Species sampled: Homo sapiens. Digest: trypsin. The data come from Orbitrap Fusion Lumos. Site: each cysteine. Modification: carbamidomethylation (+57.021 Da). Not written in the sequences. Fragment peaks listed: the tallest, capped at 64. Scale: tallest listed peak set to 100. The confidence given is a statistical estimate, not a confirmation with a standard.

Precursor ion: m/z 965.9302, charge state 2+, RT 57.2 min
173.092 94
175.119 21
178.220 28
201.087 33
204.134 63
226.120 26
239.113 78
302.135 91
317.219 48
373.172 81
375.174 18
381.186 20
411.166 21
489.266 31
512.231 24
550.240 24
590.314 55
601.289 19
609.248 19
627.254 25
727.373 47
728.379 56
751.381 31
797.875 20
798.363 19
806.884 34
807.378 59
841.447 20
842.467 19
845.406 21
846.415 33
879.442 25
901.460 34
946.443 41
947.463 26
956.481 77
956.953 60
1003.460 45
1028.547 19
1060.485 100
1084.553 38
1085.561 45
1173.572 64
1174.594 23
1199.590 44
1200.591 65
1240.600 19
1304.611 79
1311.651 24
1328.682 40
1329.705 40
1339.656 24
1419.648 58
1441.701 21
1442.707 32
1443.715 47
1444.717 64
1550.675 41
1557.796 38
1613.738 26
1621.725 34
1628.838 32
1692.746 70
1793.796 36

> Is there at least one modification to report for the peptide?
The answer is no.

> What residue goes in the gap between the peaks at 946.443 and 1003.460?
The spacing comes out at 57.017. That corresponds to glycine (G), residue mass 57.021.

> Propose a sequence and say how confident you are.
{"HTAAMDMLGGPGIESQCR": "99%"}

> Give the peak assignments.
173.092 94 [unknown]
175.119 21 [y1]
178.220 28 [unknown]
201.087 33 [unknown]
204.134 63 [unknown]
226.120 26 [unknown]
239.113 78 [b2]
302.135 91 [unknown]
317.219 48 [unknown]
373.172 81 [unknown]
375.174 18 [unknown]
381.186 20 [b4]
411.166 21 [unknown]
489.266 31 [unknown]
512.231 24 [b5]
550.240 24 [y4]
590.314 55 [unknown]
601.289 19 [unknown]
609.248 19 [b6-H2O]
627.254 25 [b6]
727.373 47 [unknown]
728.379 56 [unknown]
751.381 31 [unknown]
797.875 20 [unknown]
798.363 19 [unknown]
806.884 34 [unknown]
807.378 59 [unknown]
841.447 20 [unknown]
842.467 19 [unknown]
845.406 21 [unknown]
846.415 33 [unknown]
879.442 25 [unknown]
901.460 34 [unknown]
946.443 41 [y8]
947.463 26 [unknown]
956.481 77 [unknown]
956.953 60 [unknown]
1003.460 45 [y9]
1028.547 19 [unknown]
1060.485 100 [y10]
1084.553 38 [unknown]
1085.561 45 [unknown]
1173.572 64 [y11]
1174.594 23 [unknown]
1199.590 44 [unknown]
1200.591 65 [unknown]
1240.600 19 [unknown]
1304.611 79 [y12]
1311.651 24 [unknown]
1328.682 40 [unknown]
1329.705 40 [unknown]
1339.656 24 [unknown]
1419.648 58 [y13]
1441.701 21 [unknown]
1442.707 32 [unknown]
1443.715 47 [unknown]
1444.717 64 [unknown]
1550.675 41 [y14]
1557.796 38 [unknown]
1613.738 26 [unknown]
1621.725 34 [y15]
1628.838 32 [unknown]
1692.746 70 [y16]
1793.796 36 [y17]

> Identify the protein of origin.
Hydroxysteroid dehydrogenase-like protein 2 (HSDL2, Q6YN16), residues 202 to 219.

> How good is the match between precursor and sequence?
The calculated m/z comes out at 965.9320, for an error of -1.9 ppm.

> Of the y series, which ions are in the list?
y1, y4, y8, y9, y10, y11, y12, y13, y14, y15, y16 and y17.

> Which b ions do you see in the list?
b2, b4, b5 and b6.